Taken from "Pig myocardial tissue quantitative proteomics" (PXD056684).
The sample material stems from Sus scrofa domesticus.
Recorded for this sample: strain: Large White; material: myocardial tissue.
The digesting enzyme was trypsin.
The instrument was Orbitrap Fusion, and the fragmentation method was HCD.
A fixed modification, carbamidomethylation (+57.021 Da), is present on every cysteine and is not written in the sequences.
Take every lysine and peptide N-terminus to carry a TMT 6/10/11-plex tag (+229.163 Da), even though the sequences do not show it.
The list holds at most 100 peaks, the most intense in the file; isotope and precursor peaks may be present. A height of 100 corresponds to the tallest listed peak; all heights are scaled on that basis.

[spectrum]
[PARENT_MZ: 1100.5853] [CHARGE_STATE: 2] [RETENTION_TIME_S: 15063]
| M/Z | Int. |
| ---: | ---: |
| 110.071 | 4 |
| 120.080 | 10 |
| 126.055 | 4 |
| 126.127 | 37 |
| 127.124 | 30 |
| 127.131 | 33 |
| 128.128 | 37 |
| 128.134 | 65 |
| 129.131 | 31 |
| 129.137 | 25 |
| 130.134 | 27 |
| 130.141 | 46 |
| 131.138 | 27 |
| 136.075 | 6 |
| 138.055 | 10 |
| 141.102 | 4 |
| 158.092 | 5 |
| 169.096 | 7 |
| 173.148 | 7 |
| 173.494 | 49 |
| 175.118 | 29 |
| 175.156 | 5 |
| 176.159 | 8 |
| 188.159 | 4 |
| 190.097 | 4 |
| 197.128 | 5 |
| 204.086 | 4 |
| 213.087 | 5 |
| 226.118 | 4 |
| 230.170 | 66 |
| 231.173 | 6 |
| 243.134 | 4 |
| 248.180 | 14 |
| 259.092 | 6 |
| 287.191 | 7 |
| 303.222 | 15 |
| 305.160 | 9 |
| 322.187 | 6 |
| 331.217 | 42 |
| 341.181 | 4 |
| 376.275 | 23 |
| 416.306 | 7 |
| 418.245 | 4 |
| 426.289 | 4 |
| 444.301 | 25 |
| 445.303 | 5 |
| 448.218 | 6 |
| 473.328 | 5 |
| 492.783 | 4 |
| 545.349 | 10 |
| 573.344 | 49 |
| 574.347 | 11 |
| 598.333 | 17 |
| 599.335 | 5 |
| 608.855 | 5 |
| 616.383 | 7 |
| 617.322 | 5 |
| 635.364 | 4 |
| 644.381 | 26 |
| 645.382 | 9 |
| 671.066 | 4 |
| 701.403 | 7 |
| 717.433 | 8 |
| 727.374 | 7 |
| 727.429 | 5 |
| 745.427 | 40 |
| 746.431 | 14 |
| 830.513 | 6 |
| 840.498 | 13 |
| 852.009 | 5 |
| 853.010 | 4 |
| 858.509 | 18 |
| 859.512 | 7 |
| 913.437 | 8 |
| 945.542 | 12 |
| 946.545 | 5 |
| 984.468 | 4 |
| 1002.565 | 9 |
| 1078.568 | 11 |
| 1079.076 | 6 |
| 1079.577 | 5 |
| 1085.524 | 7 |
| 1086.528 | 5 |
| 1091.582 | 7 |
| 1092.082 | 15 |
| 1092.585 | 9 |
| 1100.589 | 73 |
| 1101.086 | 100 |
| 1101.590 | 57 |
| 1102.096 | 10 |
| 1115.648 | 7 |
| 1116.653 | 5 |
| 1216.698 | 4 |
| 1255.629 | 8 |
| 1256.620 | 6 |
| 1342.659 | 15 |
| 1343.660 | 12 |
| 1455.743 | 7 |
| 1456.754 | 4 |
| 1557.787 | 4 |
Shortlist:
- TLEATISGLTAGEEYIFR	confident, 99%
Formula: C96[13C]4H159N22[15N]O32; Cleavages seen: 15 of 17; Measured neutral mass: 2199.156 Da
Peak identities: 1101.09 parent++ isotope; 1100.59 parent++; 230.17 tag ion; 128.13 tag reporter; 1101.59 parent++ 2nd isotope; 573.34 b_3; 130.14 tag reporter; 331.22 b_1; 745.43 b_5; 128.13 tag reporter; 126.13 tag reporter; 127.13 tag reporter; 129.13 tag reporter; 127.12 tag reporter; 175.12 y_1; 131.14 tag reporter; 130.13 tag reporter; 644.38 b_4; 129.14 tag reporter; 444.30 b_2; 858.51 b_6; 598.33 y_4; 303.22 a_1; 1342.66 y_12; 1092.08 parent-NH3++; 746.43 b_5 isotope; 840.50 b_6-H2O; 945.54 b_7; 1343.66 y_12 isotope; 574.35 b_3 isotope; 120.08 imm(F); 1102.10 parent++ 3rd isotope; 545.35 a_3; 1002.57 b_8; 305.16 y_2-NH3; 1092.59 parent-NH3++ isotope; 645.38 b_4 isotope; 717.43 a_5; 1255.63 y_11; 913.44 y_7; 727.37 y_5; 416.31 a_2; 1085.52 y_9; 859.51 b_6 isotope; 1091.58 parent-H2O++; 616.38 a_4; 1115.65 b_9; 1455.74 y_13; 322.19 y_2; 830.51 a_6; 231.17 tag ion isotope; 259.09 int. EE; 136.08 imm(Y); 1086.53 y_9 isotope; 445.30 b_2 isotope; 1116.65 b_9 isotope; 599.34 y_4 isotope; 158.09 y_1-NH3; 946.55 b_7 isotope; 243.13 int. LE; 984.47 y_8; 426.29 b_2-H2O; 1216.70 b_10; 418.25 y_3-NH3; 1456.75 y_13 isotope